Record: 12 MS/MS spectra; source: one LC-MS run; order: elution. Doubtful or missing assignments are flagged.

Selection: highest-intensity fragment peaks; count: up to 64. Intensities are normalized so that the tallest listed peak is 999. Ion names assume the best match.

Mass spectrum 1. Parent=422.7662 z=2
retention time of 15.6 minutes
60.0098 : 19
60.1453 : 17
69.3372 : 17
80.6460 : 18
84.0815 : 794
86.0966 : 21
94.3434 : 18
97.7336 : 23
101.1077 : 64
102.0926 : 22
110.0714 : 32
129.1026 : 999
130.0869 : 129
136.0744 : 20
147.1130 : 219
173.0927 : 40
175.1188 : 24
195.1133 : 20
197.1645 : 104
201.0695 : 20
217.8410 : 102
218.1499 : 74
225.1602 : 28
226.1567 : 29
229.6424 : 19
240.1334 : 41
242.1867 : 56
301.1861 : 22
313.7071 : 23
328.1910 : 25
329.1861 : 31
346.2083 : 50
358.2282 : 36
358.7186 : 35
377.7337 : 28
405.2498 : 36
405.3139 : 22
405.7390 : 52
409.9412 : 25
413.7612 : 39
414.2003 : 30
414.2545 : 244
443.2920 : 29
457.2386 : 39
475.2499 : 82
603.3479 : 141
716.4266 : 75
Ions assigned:
y1 +K: 147.1130
y2 +A: 218.1499
y3 +Q: 346.2083
y4 +E: 475.2499
y5 +K: 603.3479
y6 +L: 716.4266
y6^2+: 358.7186
b2 +KL: 242.1867
y1-H2O: 129.1026
y1-NH3: 130.0869
y3-NH3: 329.1861
y4-H2O: 457.2386
b2-NH3: 225.1602
a1: 101.1077
prec-H2O^2+: 413.7612
prec-NH3^2+: 414.2545
Imm-K-NH3: 84.0815
Imm-L/I: 86.0966
Top candidate: KLKEQAK
How sure: confident, 99%
Molecular formula: C37H69N11O11; Calculated monoisotopic mass: 843.5178 Da; Protein match: pre-rRNA 2'-O-ribose RNA methyltransferase FTSJ3 (Ftsj3, Q9DBE9); Residues the ladder does not order: none

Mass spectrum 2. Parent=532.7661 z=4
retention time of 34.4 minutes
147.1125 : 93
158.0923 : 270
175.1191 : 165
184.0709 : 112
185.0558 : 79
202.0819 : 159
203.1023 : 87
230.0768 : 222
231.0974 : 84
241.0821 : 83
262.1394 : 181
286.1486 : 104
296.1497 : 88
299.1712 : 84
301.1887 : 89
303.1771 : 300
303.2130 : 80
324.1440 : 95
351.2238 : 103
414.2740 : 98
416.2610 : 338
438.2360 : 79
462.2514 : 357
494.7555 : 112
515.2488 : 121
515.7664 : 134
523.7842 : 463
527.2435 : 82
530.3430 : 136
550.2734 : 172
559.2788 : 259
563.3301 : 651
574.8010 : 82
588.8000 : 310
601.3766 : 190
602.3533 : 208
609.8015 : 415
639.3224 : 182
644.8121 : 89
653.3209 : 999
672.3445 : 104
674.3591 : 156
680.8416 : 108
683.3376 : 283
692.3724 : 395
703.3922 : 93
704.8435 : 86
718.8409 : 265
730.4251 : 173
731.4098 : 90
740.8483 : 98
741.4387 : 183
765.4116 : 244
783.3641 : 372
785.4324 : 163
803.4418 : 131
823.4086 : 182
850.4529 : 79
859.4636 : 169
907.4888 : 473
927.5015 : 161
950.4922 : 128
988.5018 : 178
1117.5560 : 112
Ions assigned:
y1 +R: 175.1191
y2 +Q: 303.1771
y3 +I: 416.2610
y4 +F: 563.3301
y5 +E: 692.3724
y6 +M: 823.4086
b9^2+: 588.8000
b10^2+ +E: 653.3209
b11^2+ +M: 718.8409
b12^2+ +E: 783.3641
y1-NH3: 158.0923
y2-NH3: 286.1486
y5-H2O: 674.3591
b8-NH3^2+: 515.7664
b10-NH3^2+: 644.8121
Top candidate: YRRKPMSQEEMEFIQR
How sure: fairly confident, 90%
Molecular formula: C91H146N28O27S2; Calculated monoisotopic mass: 2127.0354 Da; Residues the ladder does not order: Y1-E9

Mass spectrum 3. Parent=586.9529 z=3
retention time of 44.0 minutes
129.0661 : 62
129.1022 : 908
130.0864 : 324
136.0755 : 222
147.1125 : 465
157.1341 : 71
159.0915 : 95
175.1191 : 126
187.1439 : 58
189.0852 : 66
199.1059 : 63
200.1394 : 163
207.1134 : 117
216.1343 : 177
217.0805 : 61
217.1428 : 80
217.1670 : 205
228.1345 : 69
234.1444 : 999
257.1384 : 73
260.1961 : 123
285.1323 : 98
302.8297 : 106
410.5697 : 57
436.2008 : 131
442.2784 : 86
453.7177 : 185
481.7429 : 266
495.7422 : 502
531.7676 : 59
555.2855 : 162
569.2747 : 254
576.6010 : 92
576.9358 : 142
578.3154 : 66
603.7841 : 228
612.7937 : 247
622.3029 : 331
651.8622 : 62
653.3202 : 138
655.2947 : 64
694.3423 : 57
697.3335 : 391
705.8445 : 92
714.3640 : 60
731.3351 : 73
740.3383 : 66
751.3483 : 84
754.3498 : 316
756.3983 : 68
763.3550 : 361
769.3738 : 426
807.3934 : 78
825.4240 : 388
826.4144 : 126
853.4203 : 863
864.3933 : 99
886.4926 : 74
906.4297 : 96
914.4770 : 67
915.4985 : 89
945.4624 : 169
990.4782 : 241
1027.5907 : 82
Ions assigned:
y1 +K: 147.1125
y2 +S: 234.1444
y4 +SD: 436.2008
y6 +SV: 622.3029
y7 +F: 769.3738
y8 +H: 906.4297
y8^2+: 453.7177
y10^2+ +GV: 531.7676
b5: 697.3335
b6 +G: 754.3498
b7 +V: 853.4203
b8 +H: 990.4782
b8^2+: 495.7422
b9^2+ +F: 569.2747
b10^2+ +S: 612.7937
b12^2+ +VS: 705.8445
b13^2+ +D: 763.3550
y1-H2O: 129.1022
y1-NH3: 130.0864
y2-H2O: 216.1343
y13-NH3^2+: 740.3383
b10-H2O^2+: 603.7841
b11-H2O^2+: 653.3202
a7: 825.4240
HF-CO internal: 257.1384
HF internal: 285.1323
Imm-Y: 136.0755
Top candidate: VYRYDGVHFSVSDSK
How sure: confident, 99%
Molecular formula: C79H115N21O25; Calculated monoisotopic mass: 1757.8373 Da; Protein match: Histone-lysine N-methyltransferase SETD1A (Setd1a, E9PYH6); Residues the ladder does not order: V1-D5

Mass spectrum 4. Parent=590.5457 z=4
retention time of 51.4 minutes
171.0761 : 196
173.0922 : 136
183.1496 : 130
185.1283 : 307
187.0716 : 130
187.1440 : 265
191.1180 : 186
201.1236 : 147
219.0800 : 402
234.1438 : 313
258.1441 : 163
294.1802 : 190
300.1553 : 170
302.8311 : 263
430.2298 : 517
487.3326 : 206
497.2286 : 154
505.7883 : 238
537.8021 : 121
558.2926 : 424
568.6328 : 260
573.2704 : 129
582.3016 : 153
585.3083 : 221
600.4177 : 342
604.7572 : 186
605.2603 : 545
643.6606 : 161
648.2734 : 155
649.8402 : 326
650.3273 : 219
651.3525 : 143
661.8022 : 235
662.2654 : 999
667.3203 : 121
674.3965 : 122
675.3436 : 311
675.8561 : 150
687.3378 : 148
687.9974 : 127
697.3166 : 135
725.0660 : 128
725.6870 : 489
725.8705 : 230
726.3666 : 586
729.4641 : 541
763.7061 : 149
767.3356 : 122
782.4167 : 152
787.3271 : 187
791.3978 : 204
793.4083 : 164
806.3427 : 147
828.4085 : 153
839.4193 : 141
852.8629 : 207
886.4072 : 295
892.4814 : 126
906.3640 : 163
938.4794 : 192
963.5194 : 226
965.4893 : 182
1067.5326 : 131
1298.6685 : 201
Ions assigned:
y4: 487.3326
y5 +L: 600.4177
y6 +E: 729.4641
y11^2+: 649.8402
y13^2+ +HK: 782.4167
y16^3+ +SYD: 643.6606
y17^3+ +M: 687.3378
y18^3+ +D: 725.6870
b2 +AL: 185.1283
b3 +D: 300.1553
Top candidate: ALDMSYDHKPEDEVELARIK
How sure: fairly confident, 90%
Molecular formula: C102H163N27O35S; Calculated monoisotopic mass: 2358.1526 Da; Protein match: Protein phosphatase 1G (Ppm1g, Q61074); Residues the ladder does not order: A1-L2, S5-D7, H8-K9, P10-V14, A17-K20

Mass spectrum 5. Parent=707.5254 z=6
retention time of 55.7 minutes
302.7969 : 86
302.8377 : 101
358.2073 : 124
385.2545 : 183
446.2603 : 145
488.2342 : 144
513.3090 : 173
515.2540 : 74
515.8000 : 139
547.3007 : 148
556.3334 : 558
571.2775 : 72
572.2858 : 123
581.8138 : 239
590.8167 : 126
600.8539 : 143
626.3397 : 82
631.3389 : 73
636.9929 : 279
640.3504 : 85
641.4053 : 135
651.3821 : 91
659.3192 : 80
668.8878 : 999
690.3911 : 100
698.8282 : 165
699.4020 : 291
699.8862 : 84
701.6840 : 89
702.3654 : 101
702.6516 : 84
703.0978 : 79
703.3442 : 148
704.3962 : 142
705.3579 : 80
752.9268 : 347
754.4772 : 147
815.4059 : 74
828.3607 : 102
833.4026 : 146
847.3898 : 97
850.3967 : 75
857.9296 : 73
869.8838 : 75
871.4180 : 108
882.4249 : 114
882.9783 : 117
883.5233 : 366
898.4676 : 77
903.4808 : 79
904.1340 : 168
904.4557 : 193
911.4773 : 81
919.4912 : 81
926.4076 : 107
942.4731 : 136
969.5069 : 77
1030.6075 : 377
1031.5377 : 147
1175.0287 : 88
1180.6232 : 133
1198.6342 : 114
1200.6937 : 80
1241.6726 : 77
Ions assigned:
y10^2+: 556.3334
y12^2+ +PQ: 668.8878
y12^3+: 446.2603
y13^2+ +A: 704.3962
y14^2+ +P: 752.9268
y16^2+ +PY: 882.9783
b7: 828.3607
b15^2+: 869.8838
b16^2+ +L: 926.4076
Top candidate: NQDHGLYYNDQHPGVLHEMVKPYPAPQPARTEVAVLR
How sure: tentative, 60%
Likely co-fragmented peptide: GGTGLFELKQPLR, 2+, precursor 708.40. Ions: y3 385.2545, y4 513.3090, y5 641.4053, y8 1030.6075

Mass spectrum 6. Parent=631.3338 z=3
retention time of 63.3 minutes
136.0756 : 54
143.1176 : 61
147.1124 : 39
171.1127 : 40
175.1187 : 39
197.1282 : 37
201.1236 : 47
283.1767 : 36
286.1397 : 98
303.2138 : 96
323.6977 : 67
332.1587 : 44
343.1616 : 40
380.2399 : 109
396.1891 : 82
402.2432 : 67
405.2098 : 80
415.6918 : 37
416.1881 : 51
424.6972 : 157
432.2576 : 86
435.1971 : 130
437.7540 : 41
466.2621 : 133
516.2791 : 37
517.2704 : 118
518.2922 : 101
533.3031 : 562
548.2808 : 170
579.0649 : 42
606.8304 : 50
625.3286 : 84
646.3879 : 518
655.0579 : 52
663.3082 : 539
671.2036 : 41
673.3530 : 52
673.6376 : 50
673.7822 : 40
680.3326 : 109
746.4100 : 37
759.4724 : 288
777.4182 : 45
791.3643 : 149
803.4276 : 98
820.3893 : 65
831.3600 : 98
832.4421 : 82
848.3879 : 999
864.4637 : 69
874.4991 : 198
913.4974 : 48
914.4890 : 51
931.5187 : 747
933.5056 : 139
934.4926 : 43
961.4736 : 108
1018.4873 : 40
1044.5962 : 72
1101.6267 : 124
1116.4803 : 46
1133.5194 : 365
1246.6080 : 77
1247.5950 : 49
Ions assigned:
y1 +K: 147.1124
y2 +R: 303.2138
y3 +E: 432.2576
y4 +T: 533.3031
y5 +L: 646.3879
y5^2+: 323.6977
y6 +L: 759.4724
y6^2+: 380.2399
y7 +D: 874.4991
y7^2+: 437.7540
y8 +G: 931.5187
y8^2+: 466.2621
y9 +L: 1044.5962
y10 +G: 1101.6267
b3 +RYD: 435.1971
b4 +L: 548.2808
b5 +D: 663.3082
b5^2+: 332.1587
b6 +Q: 791.3643
b6^2+: 396.1891
b7 +G: 848.3879
b7^2+: 424.6972
b8 +L: 961.4736
b9 +G: 1018.4873
b10 +D: 1133.5194
b11 +L: 1246.6080
y4-NH3: 516.2791
y8-NH3: 914.4890
y11-NH3^2+: 606.8304
b7-NH3: 831.3600
b7-H2O^2+: 415.6918
b7-NH3^2+: 416.1881
a7: 820.3893
prec-H2O^3+: 625.3286
GL-CO internal: 143.1176
GL internal: 171.1127
LGD internal: 286.1397
GLGD internal: 343.1616
Imm-Y: 136.0756
Top candidate: RYDLDQGLGDLLTERK
How sure: confident, 99%
Molecular formula: C81H134N24O28; Calculated monoisotopic mass: 1890.9799 Da; Protein match: E3 ubiquitin-protein ligase BRE1A (Rnf20, Q5DTM8); Residues the ladder does not order: R1-D3

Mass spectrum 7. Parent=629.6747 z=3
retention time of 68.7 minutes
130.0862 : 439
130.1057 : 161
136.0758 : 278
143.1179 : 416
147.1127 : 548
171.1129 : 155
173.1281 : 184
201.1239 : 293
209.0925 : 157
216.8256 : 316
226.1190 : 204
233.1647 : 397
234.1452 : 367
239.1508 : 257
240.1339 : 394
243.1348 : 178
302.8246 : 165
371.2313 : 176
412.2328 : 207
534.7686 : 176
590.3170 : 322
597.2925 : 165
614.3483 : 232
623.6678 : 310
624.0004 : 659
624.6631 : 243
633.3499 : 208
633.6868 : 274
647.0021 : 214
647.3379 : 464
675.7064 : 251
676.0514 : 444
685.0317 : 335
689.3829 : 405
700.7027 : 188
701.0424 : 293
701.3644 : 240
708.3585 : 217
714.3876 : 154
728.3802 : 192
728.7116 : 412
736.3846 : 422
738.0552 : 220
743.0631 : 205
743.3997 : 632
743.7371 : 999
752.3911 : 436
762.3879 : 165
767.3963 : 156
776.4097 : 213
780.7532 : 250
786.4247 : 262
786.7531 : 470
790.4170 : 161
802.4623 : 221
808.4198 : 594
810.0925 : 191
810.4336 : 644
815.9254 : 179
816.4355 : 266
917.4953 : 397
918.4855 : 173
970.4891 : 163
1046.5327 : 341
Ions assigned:
y1 +K: 147.1127
y2 +S: 234.1452
y5 +DQL: 590.3170
y6 +V: 689.3829
y7 +L: 802.4623
y8 +D: 917.4953
y9 +E: 1046.5327
y14^2+: 815.9254
y1-NH3: 130.0862
b2-H2O: 239.1508
b2-NH3: 240.1339
b5-NH3: 597.2925
b7-H2O^2+: 412.2328
b9-NH3^2+: 534.7686
b13-NH3^2+: 762.3879
prec-H2O^3+: 623.6678
prec-NH3^3+: 624.0004
KLE internal: 371.2313
Top candidate: QKLEDKVEDLVDQLSK
How sure: confident, 99%
Molecular formula: C81H139N21O30; Calculated monoisotopic mass: 1885.9997 Da; Protein match: Thyroid hormone receptor interactor 11 (Trip11, B2RY51); Residues the ladder does not order: Q1-K2, L3-V7, D12-L14

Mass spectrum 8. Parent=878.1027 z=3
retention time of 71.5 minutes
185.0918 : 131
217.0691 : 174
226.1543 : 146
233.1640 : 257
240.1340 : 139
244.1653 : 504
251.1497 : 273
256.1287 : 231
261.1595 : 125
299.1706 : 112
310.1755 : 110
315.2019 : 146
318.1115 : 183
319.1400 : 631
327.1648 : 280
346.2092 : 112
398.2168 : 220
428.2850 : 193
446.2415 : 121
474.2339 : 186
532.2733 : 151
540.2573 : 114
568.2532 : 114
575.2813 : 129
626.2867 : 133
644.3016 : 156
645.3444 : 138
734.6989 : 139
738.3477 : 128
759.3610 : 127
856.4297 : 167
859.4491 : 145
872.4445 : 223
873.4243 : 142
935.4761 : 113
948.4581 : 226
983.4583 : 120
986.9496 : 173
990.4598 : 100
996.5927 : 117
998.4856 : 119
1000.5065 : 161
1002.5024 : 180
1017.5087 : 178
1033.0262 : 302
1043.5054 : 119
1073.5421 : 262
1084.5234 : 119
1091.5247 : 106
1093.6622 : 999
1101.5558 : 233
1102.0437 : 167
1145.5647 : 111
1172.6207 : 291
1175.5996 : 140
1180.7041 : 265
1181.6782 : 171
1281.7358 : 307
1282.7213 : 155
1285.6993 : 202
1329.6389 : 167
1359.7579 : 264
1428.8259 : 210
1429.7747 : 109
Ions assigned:
y2 +PK: 244.1653
y19^2+: 1033.0262
y20^2+ +H: 1101.5558
b3 +MAD: 318.1115
b5 +LH: 568.2532
b7 +AV: 738.3477
b18^2+: 986.9496
b19^2+ +L: 1043.5054
y2-H2O: 226.1543
a5: 540.2573
Top candidate: MADLHAVPRGMYDGPVFDLTTTPK
How sure: fairly confident, 90%
Molecular formula: C117H182N30O35S2; Calculated monoisotopic mass: 2631.2825 Da; Protein match: Dihydropyrimidinase-related protein 3 (Dpysl3, Q62188); Residues the ladder does not order: M1-D3, A6-V7, P8-D18, P23-K24

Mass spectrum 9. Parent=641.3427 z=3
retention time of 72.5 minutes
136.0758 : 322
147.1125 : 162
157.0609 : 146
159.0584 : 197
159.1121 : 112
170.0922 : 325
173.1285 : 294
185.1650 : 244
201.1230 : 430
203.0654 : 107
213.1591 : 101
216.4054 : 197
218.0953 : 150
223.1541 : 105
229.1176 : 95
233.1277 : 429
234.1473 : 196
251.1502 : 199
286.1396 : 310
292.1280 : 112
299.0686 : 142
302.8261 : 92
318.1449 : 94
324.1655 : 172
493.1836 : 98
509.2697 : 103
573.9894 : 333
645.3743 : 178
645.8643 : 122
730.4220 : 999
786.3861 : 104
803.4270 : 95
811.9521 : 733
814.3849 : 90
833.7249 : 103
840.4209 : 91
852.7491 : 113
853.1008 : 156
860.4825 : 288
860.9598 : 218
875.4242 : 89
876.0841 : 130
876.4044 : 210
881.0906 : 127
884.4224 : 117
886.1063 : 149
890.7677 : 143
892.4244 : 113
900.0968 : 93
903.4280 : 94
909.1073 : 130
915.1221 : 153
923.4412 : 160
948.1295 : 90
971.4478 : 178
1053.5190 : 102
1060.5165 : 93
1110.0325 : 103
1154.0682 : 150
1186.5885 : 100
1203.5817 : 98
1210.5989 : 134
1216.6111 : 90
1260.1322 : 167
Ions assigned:
y1 +K: 147.1125
y2 +S: 234.1473
y4 +FQ: 509.2697
y11^2+: 645.3743
y13^2+ +GI: 730.4220
y14^2+ +Y: 811.9521
y15^2+ +P: 860.4825
y15^3+: 573.9894
b2 +SD: 203.0654
y14-NH3^2+: 803.4270
PYG internal: 318.1449
Imm-Y: 136.0758
Top candidate: SDPYGIIRVGNQIFQSK
How sure: fairly confident, 90%
Molecular formula: C86H136N24O26; Calculated monoisotopic mass: 1921.0058 Da; Protein match: Extended synaptotagmin-2 (Esyt2, Q3TZZ7); Residues the ladder does not order: S1-D2, G5-I6, I7-I13, F14-Q15

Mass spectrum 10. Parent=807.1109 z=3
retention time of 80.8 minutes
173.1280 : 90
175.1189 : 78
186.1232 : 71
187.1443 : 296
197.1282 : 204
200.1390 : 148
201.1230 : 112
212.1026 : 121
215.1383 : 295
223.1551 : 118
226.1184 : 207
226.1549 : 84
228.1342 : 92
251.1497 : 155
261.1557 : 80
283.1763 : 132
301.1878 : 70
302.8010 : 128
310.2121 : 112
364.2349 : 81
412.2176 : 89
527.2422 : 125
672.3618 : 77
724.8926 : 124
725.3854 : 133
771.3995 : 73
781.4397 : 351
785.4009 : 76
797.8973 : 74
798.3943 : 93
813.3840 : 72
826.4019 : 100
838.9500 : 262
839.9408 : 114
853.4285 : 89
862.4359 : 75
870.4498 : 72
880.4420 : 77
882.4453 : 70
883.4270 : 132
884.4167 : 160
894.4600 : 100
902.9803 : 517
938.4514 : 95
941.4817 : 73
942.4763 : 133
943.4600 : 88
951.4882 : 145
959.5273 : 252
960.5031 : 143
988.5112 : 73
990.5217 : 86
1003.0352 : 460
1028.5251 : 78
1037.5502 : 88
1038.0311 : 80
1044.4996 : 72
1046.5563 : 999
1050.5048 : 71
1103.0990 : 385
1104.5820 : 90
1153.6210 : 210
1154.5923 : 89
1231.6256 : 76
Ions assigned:
y1 +R: 175.1189
y12^2+: 724.8926
y13^2+ +L: 781.4397
y14^2+ +D: 838.9500
y15^2+ +Q: 902.9803
y16^2+ +L: 959.5273
y17^2+ +S: 1003.0352
y18^2+ +S: 1046.5563
y19^2+ +I: 1103.0990
y20^2+ +T: 1153.6210
b2 +IT: 215.1383
y6-H2O^2+: 364.2349
y15-NH3^2+: 894.4600
y18-H2O^2+: 1037.5502
y18-NH3^2+: 1038.0311
b2-H2O: 197.1282
b3-H2O: 310.2121
a2: 187.1443
IS-CO internal: 173.1280
IS internal: 201.1230
NP internal: 212.1026
Top candidate: ITISSLQDLSIYNPERTITVR
How sure: confident, 99%
Molecular formula: C106H179N29O35; Calculated monoisotopic mass: 2418.3118 Da; Protein match: Insulin-like growth factor 2 mRNA-binding protein 2 (Igf2bp2, Q5SF07); Residues the ladder does not order: S10-V20

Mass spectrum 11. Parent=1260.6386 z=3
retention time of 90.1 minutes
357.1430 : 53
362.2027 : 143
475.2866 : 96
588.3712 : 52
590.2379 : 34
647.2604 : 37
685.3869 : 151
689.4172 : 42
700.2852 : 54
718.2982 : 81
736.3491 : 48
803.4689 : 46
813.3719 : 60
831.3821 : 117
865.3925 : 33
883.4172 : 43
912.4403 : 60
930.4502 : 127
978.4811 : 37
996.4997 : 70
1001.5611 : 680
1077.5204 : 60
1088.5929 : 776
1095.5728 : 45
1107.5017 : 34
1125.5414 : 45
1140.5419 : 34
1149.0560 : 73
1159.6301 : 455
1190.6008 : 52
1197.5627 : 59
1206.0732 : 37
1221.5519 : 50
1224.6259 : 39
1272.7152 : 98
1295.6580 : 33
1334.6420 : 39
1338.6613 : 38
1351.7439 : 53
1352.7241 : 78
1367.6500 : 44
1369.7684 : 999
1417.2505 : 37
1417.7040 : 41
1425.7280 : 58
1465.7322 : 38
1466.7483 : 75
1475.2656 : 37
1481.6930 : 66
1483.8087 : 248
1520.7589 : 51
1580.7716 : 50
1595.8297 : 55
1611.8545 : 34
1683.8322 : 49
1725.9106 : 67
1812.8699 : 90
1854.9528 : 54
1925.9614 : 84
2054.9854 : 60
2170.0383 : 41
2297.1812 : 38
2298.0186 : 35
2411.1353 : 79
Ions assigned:
y4: 362.2027
y5 +L: 475.2866
y6 +L: 588.3712
y7 +T: 689.4172
y10 +PTN: 1001.5611
y11 +S: 1088.5929
y12 +A: 1159.6301
y13 +L: 1272.7152
y14 +P: 1369.7684
y14^2+: 685.3869
y15 +N: 1483.8087
y16 +Q: 1611.8545
y17 +N: 1725.9106
y18 +E: 1854.9528
y24^2+: 1295.6580
y26^2+ +FL: 1425.7280
y27^2+ +V: 1475.2656
y30^2+ +GAL: 1595.8297
b6: 590.2379
b7 +G: 647.2604
b8 +A: 718.2982
b9 +L: 831.3821
b10 +V: 930.4502
b11 +F: 1077.5204
b12 +L: 1190.6008
b15 +SKD: 1520.7589
b16 +Y: 1683.8322
b17 +E: 1812.8699
b18 +I: 1925.9614
b19 +E: 2054.9854
b21^2+ +NQ: 1149.0560
b22 +N: 2411.1353
b22^2+: 1206.0732
y14-H2O: 1351.7439
y27-NH3^2+: 1466.7483
b4-H2O: 357.1430
b8-H2O: 700.2852
b9-H2O: 813.3719
b10-H2O: 912.4403
b21-NH3^2+: 1140.5419
b22-NH3^2+: 1197.5627
Top candidate: ADTSSQGALVFLSKDYEIENQNPLASPTNTLLGSAK
How sure: confident, 99%
Molecular formula: C164H263N43O59; Calculated monoisotopic mass: 3778.8901 Da; Protein match: FMR1-interacting protein NUFIP2 (Nufip2, Q5F2E7); Residues the ladder does not order: A1-Q6, S13-D15, P27-N29, G33-K36

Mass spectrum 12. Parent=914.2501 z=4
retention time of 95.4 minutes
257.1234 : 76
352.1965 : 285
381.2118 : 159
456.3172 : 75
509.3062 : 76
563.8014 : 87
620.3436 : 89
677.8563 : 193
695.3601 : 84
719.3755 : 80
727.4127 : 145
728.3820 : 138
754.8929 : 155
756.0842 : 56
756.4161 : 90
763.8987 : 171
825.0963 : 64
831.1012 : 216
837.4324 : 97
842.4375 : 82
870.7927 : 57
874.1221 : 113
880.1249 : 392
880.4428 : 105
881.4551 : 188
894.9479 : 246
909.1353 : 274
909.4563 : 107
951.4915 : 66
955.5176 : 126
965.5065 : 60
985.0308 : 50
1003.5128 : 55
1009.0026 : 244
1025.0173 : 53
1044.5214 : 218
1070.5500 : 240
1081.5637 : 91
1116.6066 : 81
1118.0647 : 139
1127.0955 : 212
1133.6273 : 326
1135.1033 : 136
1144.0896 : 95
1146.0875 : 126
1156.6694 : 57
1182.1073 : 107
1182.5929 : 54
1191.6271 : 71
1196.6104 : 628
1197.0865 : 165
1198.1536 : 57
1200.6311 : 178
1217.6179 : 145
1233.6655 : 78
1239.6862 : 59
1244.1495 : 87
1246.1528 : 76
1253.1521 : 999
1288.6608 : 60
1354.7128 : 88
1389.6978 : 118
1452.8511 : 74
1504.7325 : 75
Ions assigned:
y4: 456.3172
y10: 1156.6694
y13 +PAK: 1452.8511
y17^2+: 985.0308
y20^2+ +PSI: 1133.6273
y20^3+: 756.0842
y21^2+ +E: 1198.1536
y22^2+ +A: 1233.6655
b3 +ANA: 257.1234
b4-H2O: 352.1965
y20^3+ M+1: 756.4161
Top candidate: ANALFLLSLSSAAEPSILCYHPAKPFQSQLPIVK
How sure: tentative, 60%

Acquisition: Sample organism: Mus musculus. Conditions of this sample: strain: NRAS-mutated mouse melanoma cells; material: cultured melanoma cells; medium: HAM F-12 with 10% fetal bovine serum; extract: anti-ARAF immunoprecipitation, on-bead tryptic digest. Peptides were produced with trypsin as the protease. The instrument was Q Exactive HF-X, and the fragmentation method was HCD.